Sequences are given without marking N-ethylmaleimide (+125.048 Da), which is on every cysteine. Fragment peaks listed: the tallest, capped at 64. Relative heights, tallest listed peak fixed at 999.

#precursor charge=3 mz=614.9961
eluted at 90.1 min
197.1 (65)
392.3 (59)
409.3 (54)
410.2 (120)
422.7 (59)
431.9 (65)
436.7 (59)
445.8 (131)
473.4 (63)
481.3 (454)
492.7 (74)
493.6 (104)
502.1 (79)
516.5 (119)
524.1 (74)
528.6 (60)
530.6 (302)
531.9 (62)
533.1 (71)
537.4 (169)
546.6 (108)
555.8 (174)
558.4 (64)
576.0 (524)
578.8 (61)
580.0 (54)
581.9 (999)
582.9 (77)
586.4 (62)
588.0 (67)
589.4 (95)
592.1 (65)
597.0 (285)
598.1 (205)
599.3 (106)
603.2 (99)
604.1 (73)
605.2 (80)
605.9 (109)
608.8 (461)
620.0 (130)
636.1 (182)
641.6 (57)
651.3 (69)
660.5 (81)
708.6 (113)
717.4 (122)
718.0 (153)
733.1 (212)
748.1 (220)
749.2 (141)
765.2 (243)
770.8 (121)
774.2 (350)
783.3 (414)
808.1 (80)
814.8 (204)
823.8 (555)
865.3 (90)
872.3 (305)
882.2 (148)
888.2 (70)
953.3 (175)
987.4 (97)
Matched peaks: 636.1 y5 | 783.3 y6 +F | 882.2 y7 +V | 953.3 y8 +A | 660.5 y12^2+ | 774.2 y14^2+ +LN[Deamidated] | 516.5 y14^3+ | 823.8 y15^2+ +V | 872.3 y16^2+ +P | 581.9 y16^3+ | 197.1 b2 +VP | 524.1 b5 +VLN[Deamidated] | 410.2 b8^2+ +GHT | 445.8 b9^2+ +A | 481.3 b10^2+ +A | 530.6 b11^2+ +V | 865.3 y7-NH3 | 814.8 y15-H2O^2+ | 718.0 y13^2+ or b7 | 765.2 y6-H2O or y14-H2O^2+ | 608.8 precursor-H2O^3+
Rank 1: VPVLN[Deamidated]GHTAAVFVNFEK [more likely than not, 75%]; or another sequence or form [less likely, 25%]

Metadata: The protein sample was treated with trypsin for digestion. The fragmentation method was CID, and the measurements were made on Orbitrap Fusion Lumos. The fragment scans are low resolution (about ±0.5 m/z).